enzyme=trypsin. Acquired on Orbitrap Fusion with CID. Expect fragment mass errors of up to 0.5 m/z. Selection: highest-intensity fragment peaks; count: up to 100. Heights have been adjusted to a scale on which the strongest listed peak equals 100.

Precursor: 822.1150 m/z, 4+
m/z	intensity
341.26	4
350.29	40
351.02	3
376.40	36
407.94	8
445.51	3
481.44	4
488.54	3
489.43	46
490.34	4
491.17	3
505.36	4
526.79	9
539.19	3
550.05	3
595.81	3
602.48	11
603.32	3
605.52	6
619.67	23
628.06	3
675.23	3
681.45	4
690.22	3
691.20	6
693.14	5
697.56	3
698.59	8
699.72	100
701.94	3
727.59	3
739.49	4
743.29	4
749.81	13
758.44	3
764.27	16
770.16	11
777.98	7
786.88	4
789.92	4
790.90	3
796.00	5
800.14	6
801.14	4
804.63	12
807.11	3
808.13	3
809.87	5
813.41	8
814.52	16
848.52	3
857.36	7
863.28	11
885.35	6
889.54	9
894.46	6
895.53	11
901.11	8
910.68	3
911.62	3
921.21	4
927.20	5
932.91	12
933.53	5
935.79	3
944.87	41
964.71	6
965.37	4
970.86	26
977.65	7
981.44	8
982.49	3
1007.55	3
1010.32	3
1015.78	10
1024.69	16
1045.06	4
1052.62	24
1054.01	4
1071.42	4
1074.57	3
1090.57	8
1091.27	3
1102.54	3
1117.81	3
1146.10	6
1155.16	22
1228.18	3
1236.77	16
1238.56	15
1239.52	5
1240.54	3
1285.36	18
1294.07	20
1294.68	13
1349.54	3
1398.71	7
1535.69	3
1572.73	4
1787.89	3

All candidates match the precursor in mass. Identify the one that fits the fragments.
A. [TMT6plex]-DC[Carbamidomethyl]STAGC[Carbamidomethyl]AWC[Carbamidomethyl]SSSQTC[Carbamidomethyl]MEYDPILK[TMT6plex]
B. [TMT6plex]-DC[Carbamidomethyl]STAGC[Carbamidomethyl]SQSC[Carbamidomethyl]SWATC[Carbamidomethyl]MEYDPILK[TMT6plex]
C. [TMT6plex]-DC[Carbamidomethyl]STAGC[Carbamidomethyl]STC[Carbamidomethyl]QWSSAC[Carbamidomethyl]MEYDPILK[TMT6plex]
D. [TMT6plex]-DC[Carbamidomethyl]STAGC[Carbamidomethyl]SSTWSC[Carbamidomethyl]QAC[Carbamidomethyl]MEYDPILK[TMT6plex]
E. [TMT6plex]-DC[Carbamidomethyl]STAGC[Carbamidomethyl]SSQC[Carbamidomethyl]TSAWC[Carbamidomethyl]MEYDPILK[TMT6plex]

Option A. b and y ions that find a matching peak: 25 for A, 16 for B, 14 for C, 15 for D and 14 for E.

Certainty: firm, 99%
Fragment assignments:
y4++ 350.29
y1 376.40
y2 489.43
y2 isotope 490.34
b2 505.36
b8++ 526.79
y3 602.48
y3 isotope 603.32
y8++ or b9++ 619.67
y4 699.72
y10++ 749.81
b5 764.27
b12++ 786.88
y5 814.52
b14++ 894.46
y13++ 901.11
b15++ or y14++ 944.87
y6 977.65
b7 981.44
b7 isotope 982.49
y15-H2O++ or b16-H2O++ 1015.78
y15++ 1024.69
b8 1052.62
b17++ 1090.57
y16++ 1117.81
b18++ 1155.16
b19++ 1236.77
b9 1238.56
b9 isotope 1239.52
b20-H2O++ 1285.36
b20++ 1294.07
b10 1398.71
b12 1572.73
b14 1787.89